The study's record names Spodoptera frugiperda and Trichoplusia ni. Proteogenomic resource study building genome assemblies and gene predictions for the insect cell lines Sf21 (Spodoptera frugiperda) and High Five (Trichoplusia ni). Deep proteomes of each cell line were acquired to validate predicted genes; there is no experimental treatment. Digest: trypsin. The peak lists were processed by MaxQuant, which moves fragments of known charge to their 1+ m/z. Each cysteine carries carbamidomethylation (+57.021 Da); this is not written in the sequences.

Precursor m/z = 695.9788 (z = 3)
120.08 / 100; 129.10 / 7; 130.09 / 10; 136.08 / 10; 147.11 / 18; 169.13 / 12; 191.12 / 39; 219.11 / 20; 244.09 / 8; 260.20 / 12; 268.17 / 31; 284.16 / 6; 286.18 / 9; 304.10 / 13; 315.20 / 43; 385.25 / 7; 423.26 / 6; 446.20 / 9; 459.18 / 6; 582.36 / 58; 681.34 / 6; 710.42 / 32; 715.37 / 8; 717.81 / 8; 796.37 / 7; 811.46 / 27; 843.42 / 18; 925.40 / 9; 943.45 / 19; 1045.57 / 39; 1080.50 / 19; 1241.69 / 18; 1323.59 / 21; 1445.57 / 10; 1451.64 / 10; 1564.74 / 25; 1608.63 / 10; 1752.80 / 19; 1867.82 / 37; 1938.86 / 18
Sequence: FAN[Deamidated]GMLQDQHFDEEYIK [high]
Error: -0.2 ppm
Bonds covered: 13 of 16
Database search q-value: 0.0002
Taxon: Trichoplusia ni
Precursor neutral mass: 2084.915 Da
Residues whose order the peaks leave open: G4-M5, D8-Q9
Assigned peaks: 147.11 y1 | 260.20 y2 | 423.26 y3 | 681.34 y5 | 796.37 y6 | 943.45 y7 | 1080.50 y8 | 1323.59 y10 | 1451.64 y11 | 1564.74 y12 | 1752.80 y14 | 1867.82 y15 | 1938.86 y16 | 219.11 b2 | 129.10 y1-H2O | 130.09 y1-NH3 | 717.81 y11-NH3^2+ | 191.12 a2 | 244.09 internal QD | 304.10 internal N[Deamidated]GM | 120.08 imm F | 136.08 imm Y